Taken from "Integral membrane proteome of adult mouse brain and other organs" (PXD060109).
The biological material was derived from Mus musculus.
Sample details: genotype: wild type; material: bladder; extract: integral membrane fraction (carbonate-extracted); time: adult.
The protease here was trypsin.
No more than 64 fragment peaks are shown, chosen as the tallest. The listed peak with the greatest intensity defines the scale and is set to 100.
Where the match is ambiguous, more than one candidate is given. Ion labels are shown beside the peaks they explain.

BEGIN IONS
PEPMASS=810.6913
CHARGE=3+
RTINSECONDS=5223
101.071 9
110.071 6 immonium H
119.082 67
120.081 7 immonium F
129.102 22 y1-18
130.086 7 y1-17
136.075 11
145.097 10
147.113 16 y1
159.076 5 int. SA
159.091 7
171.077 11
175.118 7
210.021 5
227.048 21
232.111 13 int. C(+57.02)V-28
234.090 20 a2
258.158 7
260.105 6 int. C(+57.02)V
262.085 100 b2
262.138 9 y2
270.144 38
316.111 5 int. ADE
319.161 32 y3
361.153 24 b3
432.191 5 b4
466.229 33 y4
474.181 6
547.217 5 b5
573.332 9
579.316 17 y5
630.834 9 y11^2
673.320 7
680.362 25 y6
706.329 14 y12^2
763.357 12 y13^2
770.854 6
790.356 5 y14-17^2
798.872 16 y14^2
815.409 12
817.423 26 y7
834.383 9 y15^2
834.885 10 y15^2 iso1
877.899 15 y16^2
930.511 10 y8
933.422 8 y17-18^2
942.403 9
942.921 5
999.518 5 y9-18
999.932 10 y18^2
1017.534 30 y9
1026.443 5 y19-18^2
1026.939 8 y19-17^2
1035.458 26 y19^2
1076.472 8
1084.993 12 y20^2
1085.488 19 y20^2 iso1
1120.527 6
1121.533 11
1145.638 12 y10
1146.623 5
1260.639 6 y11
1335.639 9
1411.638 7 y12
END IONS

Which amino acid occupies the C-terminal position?
K, that is, lysine.

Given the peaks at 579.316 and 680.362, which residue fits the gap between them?
The separation is 101.046, consistent with threonine (T) at residue mass 101.048.

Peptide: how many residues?
Its length is 22 residues.

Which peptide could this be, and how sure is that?
TC(+57.02)VADESAANC(+47.98)DKSLHTLFGDK
Probability: 0.90
Also possible: n/a